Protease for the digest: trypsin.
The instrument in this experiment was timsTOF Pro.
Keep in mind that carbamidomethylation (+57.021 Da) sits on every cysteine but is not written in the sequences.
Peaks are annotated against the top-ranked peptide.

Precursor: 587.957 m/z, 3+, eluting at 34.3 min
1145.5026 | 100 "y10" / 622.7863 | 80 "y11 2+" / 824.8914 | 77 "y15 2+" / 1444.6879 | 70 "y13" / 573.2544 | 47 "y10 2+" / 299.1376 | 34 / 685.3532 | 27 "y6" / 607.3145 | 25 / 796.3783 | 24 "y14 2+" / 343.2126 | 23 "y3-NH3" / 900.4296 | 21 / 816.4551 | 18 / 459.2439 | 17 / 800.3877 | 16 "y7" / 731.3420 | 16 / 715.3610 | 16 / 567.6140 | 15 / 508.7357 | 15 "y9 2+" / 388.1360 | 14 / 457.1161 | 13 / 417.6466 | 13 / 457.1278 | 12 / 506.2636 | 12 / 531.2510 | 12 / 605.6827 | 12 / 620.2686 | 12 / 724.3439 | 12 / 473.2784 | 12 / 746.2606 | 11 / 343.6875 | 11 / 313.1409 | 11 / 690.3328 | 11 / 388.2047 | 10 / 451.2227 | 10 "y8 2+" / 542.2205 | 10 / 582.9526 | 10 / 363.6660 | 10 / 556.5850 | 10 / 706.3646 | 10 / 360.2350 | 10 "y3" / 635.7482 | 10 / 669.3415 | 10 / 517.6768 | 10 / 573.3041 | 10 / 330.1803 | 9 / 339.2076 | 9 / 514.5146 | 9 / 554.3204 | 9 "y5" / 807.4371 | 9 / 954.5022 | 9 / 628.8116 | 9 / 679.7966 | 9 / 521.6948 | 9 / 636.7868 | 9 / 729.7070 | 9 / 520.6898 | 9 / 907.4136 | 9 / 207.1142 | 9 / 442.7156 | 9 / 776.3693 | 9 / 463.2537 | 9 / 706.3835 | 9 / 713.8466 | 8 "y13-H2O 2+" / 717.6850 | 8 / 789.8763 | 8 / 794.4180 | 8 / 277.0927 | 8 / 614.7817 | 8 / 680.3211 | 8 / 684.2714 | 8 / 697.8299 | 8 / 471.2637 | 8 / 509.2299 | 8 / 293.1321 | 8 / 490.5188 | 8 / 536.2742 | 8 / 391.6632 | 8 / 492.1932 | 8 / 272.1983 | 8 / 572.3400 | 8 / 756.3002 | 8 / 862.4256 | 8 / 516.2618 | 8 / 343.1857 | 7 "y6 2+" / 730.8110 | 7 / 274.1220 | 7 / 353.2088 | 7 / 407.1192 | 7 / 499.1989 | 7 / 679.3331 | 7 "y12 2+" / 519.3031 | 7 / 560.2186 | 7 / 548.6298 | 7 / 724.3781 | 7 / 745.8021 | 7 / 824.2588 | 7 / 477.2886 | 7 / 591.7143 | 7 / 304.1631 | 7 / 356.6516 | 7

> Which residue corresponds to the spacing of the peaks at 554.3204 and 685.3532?
For a gap of 131.0328, the match is methionine (M), with residue mass 131.0405.

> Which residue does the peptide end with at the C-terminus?
Arginine, symbol R.

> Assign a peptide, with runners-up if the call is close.
LGFSLVEDTDMGHGKR
Probability: 99%
Other contenders: none